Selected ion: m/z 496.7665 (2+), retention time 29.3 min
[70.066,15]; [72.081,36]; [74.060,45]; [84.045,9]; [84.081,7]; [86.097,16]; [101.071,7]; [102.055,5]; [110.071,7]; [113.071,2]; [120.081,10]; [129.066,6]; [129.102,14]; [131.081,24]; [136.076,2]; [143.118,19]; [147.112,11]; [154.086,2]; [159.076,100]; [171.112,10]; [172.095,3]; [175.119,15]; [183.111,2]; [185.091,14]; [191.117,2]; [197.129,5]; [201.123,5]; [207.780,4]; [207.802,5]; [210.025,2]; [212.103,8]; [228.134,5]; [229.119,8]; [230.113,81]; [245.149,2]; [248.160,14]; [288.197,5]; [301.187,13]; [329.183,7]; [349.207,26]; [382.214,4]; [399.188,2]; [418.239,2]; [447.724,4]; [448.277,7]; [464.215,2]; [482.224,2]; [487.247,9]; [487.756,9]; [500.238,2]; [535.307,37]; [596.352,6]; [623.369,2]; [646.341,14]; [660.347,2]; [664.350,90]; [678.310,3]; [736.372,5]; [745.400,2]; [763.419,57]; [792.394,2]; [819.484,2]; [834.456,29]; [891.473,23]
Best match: TGAVESVTTK, firm
Modified residues: none; Formula: C41H73N11O17; Error: -0.1 ppm; Bonds covered: 9 of 9; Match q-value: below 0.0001; Protein: Uncharacterized protein (RAM_01180, A0A9R0NQH5); Order not fixed by the main ion series: none
Fragment assignments:
imm(V)	72.081
a(1)+	74.060
imm(E-H2O)	84.045
imm(K-NH3)	84.081
int GA-CO	101.071
imm(E)	102.055
int GA	129.066
y(1)-H2O+	129.102
a(2)+	131.081
int AV-CO	143.118
y(1)+	147.112
b(2)+	159.076
int AV	171.112
int VT-H2O	183.111
int VT	201.123
b(3)-H2O+	212.103
int GAV	228.134
int VE	229.119
b(3)+	230.113
y(2)+	248.160
a(4)+	301.187
b(4)+	329.183
y(3)+	349.207
y(7)++	382.214
y(4)+	448.277
precursor-H2O++	487.756
y(5)+	535.307
y(6)-H2O+	646.341
y(6)+	664.350
y(7)-H2O+	745.400
y(7)+	763.419
y(8)+	834.456
y(9)+	891.473

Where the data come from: The sample analysed here came from Amycolatopsis mediterranei S699. Sample conditions: material: cells. enzyme=trypsin. Measurements were performed with Q Exactive as the instrument.